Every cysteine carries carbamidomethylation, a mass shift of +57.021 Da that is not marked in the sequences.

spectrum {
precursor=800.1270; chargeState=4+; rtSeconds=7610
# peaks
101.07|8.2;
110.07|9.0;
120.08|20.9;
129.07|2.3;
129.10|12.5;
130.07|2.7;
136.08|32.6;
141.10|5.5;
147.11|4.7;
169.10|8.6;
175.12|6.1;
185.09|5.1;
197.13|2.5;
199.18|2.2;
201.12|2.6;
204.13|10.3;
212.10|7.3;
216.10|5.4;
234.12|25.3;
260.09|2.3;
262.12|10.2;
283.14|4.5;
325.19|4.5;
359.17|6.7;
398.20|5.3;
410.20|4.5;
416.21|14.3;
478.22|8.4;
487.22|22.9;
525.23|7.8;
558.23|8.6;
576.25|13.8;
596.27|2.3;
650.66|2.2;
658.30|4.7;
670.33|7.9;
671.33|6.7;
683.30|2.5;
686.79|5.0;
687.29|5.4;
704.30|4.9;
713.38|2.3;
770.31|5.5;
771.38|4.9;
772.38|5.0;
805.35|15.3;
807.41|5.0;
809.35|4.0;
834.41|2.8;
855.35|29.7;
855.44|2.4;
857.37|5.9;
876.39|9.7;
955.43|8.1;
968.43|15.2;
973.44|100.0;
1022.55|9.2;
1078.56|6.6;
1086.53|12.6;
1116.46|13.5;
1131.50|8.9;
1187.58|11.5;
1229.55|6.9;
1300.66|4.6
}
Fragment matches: [(147.11, "y1"), (204.13, "y2"), (416.21, "y4"), (576.25, "y5"), (704.30, "y6"), (805.35, "y7"), (876.39, "y8"), (973.44, "y9"), (487.22, "y9 2+"), (1086.53, "y10"), (1187.58, "y11"), (1300.66, "y12"), (262.12, "b2"), (359.17, "b3"), (1116.46, "b11"), (1229.55, "b12"), (129.10, "y1-H2O"), (398.20, "y4-H2O"), (558.23, "y5-H2O"), (955.43, "y9-H2O"), (478.22, "y9-H2O 2+"), (234.12, "a2"), (141.10, "PA-CO internal"), (169.10, "PA internal"), (185.09, "PS internal"), (216.10, "SQ internal"), (260.09, "SGD internal"), (410.20, "PPSQ internal"), (525.23, "PPSQD internal"), (596.27, "PPSQDA internal"), (101.07, "imm(Q)"), (120.08, "imm(F)"), (136.08, "imm(Y)")]
Peptide matches:
- NFPPSQDASGDLYTTSSQLTLPATQCPDGK as its M+1 isotope (confidence 90%)

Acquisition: Organism of origin: Homo sapiens. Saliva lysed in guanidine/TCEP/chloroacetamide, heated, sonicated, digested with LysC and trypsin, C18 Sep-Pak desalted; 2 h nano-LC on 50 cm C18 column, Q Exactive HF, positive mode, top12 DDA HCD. Conditions of this sample: material: stimulated saliva; extract: LysC and trypsin digest; method: nano-LC C18 reversed phase, Q Exactive HF, top12 DDA HCD. Peptides were produced with trypsin as the protease. Fragmentation | HCD.